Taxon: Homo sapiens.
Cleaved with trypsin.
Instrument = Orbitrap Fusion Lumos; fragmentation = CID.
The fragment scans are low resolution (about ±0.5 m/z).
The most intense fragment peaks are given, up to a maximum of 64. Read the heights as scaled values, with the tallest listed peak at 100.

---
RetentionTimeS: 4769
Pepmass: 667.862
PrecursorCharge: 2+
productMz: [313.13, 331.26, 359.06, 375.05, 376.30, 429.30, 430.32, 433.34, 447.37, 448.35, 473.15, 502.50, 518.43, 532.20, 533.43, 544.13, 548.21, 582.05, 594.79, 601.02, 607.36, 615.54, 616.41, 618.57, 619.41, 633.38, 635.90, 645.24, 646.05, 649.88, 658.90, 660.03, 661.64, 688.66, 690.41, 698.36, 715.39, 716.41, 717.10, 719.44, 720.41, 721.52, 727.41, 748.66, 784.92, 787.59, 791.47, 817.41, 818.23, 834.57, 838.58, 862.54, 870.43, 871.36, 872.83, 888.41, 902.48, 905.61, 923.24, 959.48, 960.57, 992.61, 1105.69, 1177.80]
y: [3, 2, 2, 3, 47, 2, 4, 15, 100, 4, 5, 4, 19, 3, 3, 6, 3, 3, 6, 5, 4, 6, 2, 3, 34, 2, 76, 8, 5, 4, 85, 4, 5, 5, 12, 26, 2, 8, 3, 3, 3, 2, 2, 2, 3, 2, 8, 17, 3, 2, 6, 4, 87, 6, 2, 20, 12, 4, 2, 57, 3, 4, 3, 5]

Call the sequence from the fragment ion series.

Taking the precursor at m/z 667.862 with its charge of 2+, we get a neutral mass of 1333.709 Da.

The y ions, taken from the C-terminus, build up from water plus a proton (19.018):
y1 376.30: +357.28 = K(+229.16)
y2 447.37: +71.07 = A
y3 518.43: +71.06 = A
y4 619.41: +100.98 = T
y5 690.41: +71.00 = A
y6 791.47: +101.06 = T
y7 862.54: +71.07 = A
Last y ion to MH+: 472.18 = a gap that may be D + K(+229.16) (this step gives no order)

b-ion ladder, read starting at the N-terminus, from a single proton (1.007):
b(n) 473.15: +472.14 = a gap that may be D + K(+229.16) (this step gives no order)
b(n) 645.24: +172.09 = a gap that may be A + T, or D + G (this step gives no order)
b(n) 716.41: +71.17 = A
b(n) 817.41: +101.00 = T
b(n) 888.41: +71.00 = A
b(n) 959.48: +71.07 = A
Going from the last b ion to the whole peptide (MH+ minus water): 357.23 = K(+229.16)

Reading, N- to C-terminus: <472.14>ATATAAK[TMT6plex] (unresolved stretches are given as masses).

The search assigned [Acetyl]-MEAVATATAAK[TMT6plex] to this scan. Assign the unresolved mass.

The gap of 472.14 is [Acetyl]-MEAV, calculated 472.199.
Total: 1333.711 Da calculated, 1333.709 Da from the precursor.

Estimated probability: 99%
Ion assignments: y2 (447.37), b9-H2O (870.43), p-H2O 2+ (658.90), b10 (959.48), y1 (376.30), y4 (619.41), b7-H2O (698.36), b9 (888.41), y3 (518.43), b8 (817.41), y5 (690.41), y6 (791.47), b6 (645.24), b7 (716.41), b9-H2O isotope (871.36), b4 (473.15), y2 isotope (448.35), y7 (862.54), y2-NH3 (430.32), b8 isotope (818.23), b10 isotope (960.57), y2-H2O (429.30)